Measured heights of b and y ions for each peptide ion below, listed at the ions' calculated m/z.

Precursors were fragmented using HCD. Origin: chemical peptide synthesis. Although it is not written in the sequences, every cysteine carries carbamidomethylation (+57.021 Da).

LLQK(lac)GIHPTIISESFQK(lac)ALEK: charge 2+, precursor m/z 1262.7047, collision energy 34
147.11	37	y1
227.18	18	b2
276.16	38	y2
355.23	28	b3
389.24	46	y3
460.28	76	y4
555.35	13	b4
612.37	53	b5
643.90	8	b11++
660.39	54	y5
725.46	29	b6
788.45	18	y6
795.45	6	b14++
862.51	100	b7
900.48	7	y15++
935.52	21	y7
1022.55	24	y8
1033.07	17	b17++
1060.61	18	b9
1151.59	9	y9
1173.70	19	b10
1238.63	29	y10
1286.78	36	b11
1351.71	23	y11
1373.82	8	b12
1464.79	11	y12
1502.86	26	b13
1565.84	10	y13
1589.89	15	b14
1662.89	86	y14
1736.96	20	b15
1799.95	20	y15
1865.02	25	b16
1970.06	10	y17

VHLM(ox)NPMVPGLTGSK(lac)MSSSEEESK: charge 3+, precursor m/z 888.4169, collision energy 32
147.11	18	y1
234.14	33	y2
237.13	3	b2
311.14	1	y5++
350.22	3	b3
354.68	26	b6++
363.19	13	y3
398.17	1	y7++
492.23	6	y4
497.25	8	b4
607.27	12	y10++
611.30	65	b5
621.27	25	y5
708.30	23	y6
729.82	3	y13++
786.36	6	y14++
795.34	31	y7
825.92	5	b15++
839.39	31	b7
863.40	72	y16++
882.37	52	y8
912.93	1	y17++
938.46	100	b8
1013.41	50	y9
1035.51	1	b9
1092.53	21	b10
1205.62	4	b11
1213.53	9	y10
1215.55	2	b22++
1282.59	2	y23++
1300.56	1	y11
1357.58	19	y12
1450.72	1	b14
1458.63	15	y13
1571.71	1	y14
1628.73	2	y15
1725.78	11	y16

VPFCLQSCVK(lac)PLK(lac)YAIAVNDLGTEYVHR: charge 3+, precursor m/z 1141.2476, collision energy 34
175.12	100	y1
861.42	32	y7
974.51	45	y8
1203.58	60	y10
1302.64	75	y11
1373.68	75	y12
1557.80	29	y14
1720.87	24	y15

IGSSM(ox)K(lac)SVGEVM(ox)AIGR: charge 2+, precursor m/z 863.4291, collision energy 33
175.12	69	y1
258.14	31	b3
416.26	73	y4
734.86	15	y13++
848.43	51	y8
935.45	100	b9
947.50	16	y9
1064.49	95	b10
1468.71	25	y13

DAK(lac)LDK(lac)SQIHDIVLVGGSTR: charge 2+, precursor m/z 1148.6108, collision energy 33
175.12	14	y1
187.07	3	b2
276.17	4	y2
363.20	4	y3
387.19	94	b3
420.22	11	y4
477.24	88	y5
500.27	17	b4
576.31	39	y6
577.32	14	y11++
615.30	8	b5
689.39	51	y7
741.41	7	y14++
788.46	35	y8
815.41	14	b6
841.47	20	y15++
898.98	6	y16++
901.55	42	y9
902.45	6	b7
955.52	9	y17++
1016.57	42	y10
1030.51	5	b8
1055.58	7	y18++
1091.10	7	y19++
1143.59	6	b9
1153.63	100	y11
1266.72	35	y12
1280.65	9	b10
1394.78	20	y13
1395.68	14	b11
1481.81	41	y14
1508.76	13	b12
1607.83	12	b13
1681.92	13	y15
1720.91	6	b14
1796.95	16	y16
1819.98	5	b15
1910.03	7	y17

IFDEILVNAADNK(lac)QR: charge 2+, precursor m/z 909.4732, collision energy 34
175.12	22	y1
261.16	17	b2
303.18	3	y2
376.19	28	b3
503.29	6	y3
505.23	41	b4
617.34	39	y4
618.31	19	b5
731.40	7	b6
732.36	18	y5
803.40	28	y6
874.44	35	y7
988.48	100	y8
1087.55	71	y9
1200.63	67	y10
1201.61	49	b11
1313.72	17	y11
1442.76	6	y12
1557.79	7	y13

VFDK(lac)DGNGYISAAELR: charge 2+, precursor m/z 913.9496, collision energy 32
175.12	100	y1
247.14	28	b2
288.20	71	y2
362.17	33	b3
417.25	9	y3
453.20	2	b8++
488.28	7	y4
547.29	15	y10++
559.32	18	y5
591.28	58	b10++
646.35	60	y6
670.31	4	b12++
759.44	27	y7
826.89	6	b15++
905.40	2	b8
922.50	14	y8
979.52	31	y9
1093.56	2	y10
1150.59	17	y11
1265.61	24	y12
1268.58	5	b11
1465.73	4	y13